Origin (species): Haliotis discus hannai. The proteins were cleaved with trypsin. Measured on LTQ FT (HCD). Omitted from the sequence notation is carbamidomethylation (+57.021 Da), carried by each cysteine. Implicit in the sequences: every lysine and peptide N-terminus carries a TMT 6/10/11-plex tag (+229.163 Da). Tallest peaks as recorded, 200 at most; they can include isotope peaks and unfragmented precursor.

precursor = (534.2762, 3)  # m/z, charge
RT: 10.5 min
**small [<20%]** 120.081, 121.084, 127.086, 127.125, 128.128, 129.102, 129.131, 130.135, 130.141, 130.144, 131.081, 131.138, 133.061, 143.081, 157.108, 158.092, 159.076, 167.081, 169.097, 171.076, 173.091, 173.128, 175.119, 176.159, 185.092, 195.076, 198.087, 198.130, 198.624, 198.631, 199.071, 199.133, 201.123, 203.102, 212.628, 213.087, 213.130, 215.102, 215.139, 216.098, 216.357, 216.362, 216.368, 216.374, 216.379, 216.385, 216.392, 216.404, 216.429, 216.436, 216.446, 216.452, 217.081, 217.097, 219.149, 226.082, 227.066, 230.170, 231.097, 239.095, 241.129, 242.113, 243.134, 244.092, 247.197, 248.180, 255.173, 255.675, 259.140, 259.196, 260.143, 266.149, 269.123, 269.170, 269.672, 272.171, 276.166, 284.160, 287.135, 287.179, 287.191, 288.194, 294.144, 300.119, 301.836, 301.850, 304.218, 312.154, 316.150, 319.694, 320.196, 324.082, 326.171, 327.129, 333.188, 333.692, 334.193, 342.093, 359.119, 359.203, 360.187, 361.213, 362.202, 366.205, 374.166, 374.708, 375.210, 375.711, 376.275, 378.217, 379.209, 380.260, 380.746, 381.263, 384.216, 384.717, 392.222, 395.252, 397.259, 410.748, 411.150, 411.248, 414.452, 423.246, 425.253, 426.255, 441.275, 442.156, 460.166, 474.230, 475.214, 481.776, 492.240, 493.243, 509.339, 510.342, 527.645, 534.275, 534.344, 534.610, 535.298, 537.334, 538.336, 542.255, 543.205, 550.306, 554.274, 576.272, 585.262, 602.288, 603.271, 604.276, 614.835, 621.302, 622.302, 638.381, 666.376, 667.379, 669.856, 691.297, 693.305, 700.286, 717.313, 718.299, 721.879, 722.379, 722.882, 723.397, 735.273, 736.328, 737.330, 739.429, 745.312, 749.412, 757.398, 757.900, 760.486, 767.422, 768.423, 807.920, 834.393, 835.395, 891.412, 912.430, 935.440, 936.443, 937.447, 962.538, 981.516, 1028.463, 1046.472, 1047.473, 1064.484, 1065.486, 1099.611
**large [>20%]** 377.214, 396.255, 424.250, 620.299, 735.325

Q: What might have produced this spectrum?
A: GHIETVDQDTTR
Conf.: very strong, 99%
Could also be: n/a

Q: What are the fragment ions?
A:
ion	m/z
reporter ion	127.125
reporter ion	128.128
reporter ion	129.131
reporter ion	130.135
reporter ion	130.141
reporter ion	130.144
reporter ion	131.138
y1-H2O+	157.108
y1-NH3+	158.092
int. TV-CO	173.128
y1+	175.119
int. TT-H2O	185.092
int. DT-H2O	199.071
int. TV	201.123
int. TT	203.102
b2++	212.628
int. ET-H2O	213.087
b2++ isotope	213.130
int. VD	215.102
int. IE-CO	215.139
int. DQ-CO	216.098
int. DT	217.081
tag ion	230.170
int. ET	231.097
int. IE	243.134
int. DQ	244.092
y2-NH3+	259.140
a1+	259.196
y2-NH3+ isotope	260.143
b3++	269.170
b3++ isotope	269.672
y2+	276.166
b1+	287.191
b1+ isotope	288.194
int. TVD	316.150
b4++	333.692
b4++ isotope	334.193
int. DQD	359.119
y3-H2O+	359.203
y3-NH3+	360.187
b5-H2O++	375.210
b5-H2O++ isotope	375.711
y3+	377.214
y3+ isotope	378.217
b5++	384.216
b5++ isotope	384.717
a2+	396.255
a2+ isotope	397.259
b2+	424.250
b2+ isotope	425.253
b2+ 2nd isotope	426.255
int. DQDT	460.166
y4-H2O+	474.230
y4-NH3+	475.214
y4+	492.240
y4+ isotope	493.243
a3+	509.339
a3+ isotope	510.342
prec+++	534.275
prec+++ isotope	534.610
b3+	537.334
b3+ isotope	538.336
y5-H2O+	602.288
y5-NH3+	603.271
y5-NH3+ isotope	604.276
y5+	620.299
y5+ isotope	621.302
y5+ 2nd isotope	622.302
a4+	638.381
b4+	666.376
b4+ isotope	667.379
y6-H2O+	717.313
y6-NH3+	718.299
y6+	735.325
y6+ isotope	736.328
y6+ 2nd isotope	737.330
a5+	739.429
b5-H2O+	749.412
b5+	767.422
b5+ isotope	768.423
y7+	834.393
y7+ isotope	835.395
y8+	935.440
y8+ isotope	936.443
y8+ 2nd isotope	937.447
b7+	981.516
y9-H2O+	1046.472
y9-H2O+ isotope	1047.473
y9+	1064.484
y9+ isotope	1065.486